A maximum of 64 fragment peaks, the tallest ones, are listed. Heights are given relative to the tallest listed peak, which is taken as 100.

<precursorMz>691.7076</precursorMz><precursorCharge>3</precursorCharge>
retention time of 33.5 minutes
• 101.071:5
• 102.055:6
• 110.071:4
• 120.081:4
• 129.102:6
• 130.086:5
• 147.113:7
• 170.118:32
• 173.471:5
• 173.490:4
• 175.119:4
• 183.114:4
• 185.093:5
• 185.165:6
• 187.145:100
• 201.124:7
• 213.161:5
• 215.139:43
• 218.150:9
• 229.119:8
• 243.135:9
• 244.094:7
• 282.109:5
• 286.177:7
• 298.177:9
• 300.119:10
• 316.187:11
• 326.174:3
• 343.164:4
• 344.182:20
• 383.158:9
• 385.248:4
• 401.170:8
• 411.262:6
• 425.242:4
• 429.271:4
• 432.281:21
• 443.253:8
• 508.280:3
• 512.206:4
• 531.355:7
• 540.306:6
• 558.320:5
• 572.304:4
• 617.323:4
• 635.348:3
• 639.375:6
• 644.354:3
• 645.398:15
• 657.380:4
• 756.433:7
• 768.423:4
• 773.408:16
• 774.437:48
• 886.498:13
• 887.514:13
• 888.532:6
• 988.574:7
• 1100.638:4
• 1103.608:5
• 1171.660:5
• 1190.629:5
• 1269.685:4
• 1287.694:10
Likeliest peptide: TITLEVEPSDTIENVK[+86.0368]AK [0.90]
Monoisotopic mass: 2072.0889 Da | Precursor error: +5.8 ppm | Explained intensity: 77% | Bonds covered: 16 of 17 | Observed mass: 2072.101 Da
Explained peaks: immonium E = 102.055; y1-H2O = 129.102; y1-NH3 = 130.086; y1 = 147.113; internal PS = 185.093; a2 = 187.145; y2-NH3 = 201.124; b2 = 215.139; y2 = 218.150; internal EV = 229.119; internal LE = 243.135; internal EN = 244.094; internal PSD-H2O = 282.109; internal K[+86.0368]A = 286.177; b3-H2O = 298.177; internal PSD = 300.119; b3 = 316.187; internal VEP = 326.174; internal ENV = 343.164; internal TLE = 344.182; internal VK[+86.0368]A = 385.248; internal PSDT = 401.170; b4-H2O = 411.262; b4 = 429.271; y3 = 432.281; internal TLEV = 443.253; y4 = 531.355; b5-H2O = 540.306; b5 = 558.320; y11-H2O(2+) = 635.348; b6-H2O = 639.375; y11(2+) = 644.354; y5 = 645.398; b6 = 657.380; y6-H2O = 756.433; b7-H2O = 768.423; y6 = 774.437; y7 = 887.514; y8 = 988.574; y9 = 1103.608; y10 = 1190.629; y11-H2O = 1269.685; y11 = 1287.694

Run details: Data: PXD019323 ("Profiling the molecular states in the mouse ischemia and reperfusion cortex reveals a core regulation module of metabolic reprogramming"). Sample species: Mus musculus. The proteins underwent trypsin digestion. Peptides were fragmented with HCD and the spectra were recorded on Q Exactive Plus.